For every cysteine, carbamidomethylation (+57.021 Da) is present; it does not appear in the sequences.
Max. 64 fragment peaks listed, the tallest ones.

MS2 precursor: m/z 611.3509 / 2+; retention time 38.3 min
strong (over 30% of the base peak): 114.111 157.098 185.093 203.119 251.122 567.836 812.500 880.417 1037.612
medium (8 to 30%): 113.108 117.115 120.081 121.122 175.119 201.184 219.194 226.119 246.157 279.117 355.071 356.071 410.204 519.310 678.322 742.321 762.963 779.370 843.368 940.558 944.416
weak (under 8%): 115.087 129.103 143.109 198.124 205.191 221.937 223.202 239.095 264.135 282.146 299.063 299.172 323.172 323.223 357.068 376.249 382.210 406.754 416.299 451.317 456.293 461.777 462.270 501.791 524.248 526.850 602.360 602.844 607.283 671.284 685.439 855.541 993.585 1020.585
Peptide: SPPQPLGELKR
Confidence: 99%
Runners-up: none
PTMs: none; Molecular formula: C54H92N16O16; Theoretical neutral mass: 1220.6877 Da; Bonds covered: 7 of 10; From protein: Uncharacterized protein MISP3 (MISP3, Q96FF7); Position in protein: 91-101; Observed mass: 1220.687 Da; Residues whose order the peaks leave open: P5-L6, G7-E8, L9-K10
Annotated peaks: 157.10 a2+, 175.12 y1+, 185.09 b2+, 198.12 int. PQ-CO, 226.12 int. PQ, 264.14 b3-H2O+, 282.15 b3+, 323.17 int. PPQ, 382.21 a4+, 406.75 y7++, 410.20 b4+, 416.30 y3+, 461.78 y8-H2O++, 462.27 y8-NH3++, 519.31 y9++, 567.84 y10++, 602.36 y5+, 602.84 parent-NH3++, 812.50 y7+, 940.56 y8+, 1020.59 y9-NH3+, 1037.61 y9+

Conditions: Source organism: Homo sapiens. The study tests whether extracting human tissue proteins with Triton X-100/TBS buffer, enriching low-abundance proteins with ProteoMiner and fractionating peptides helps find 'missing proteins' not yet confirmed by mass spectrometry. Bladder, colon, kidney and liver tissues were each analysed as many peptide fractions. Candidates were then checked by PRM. For digestion, trypsin was used. Fragmentation: HCD.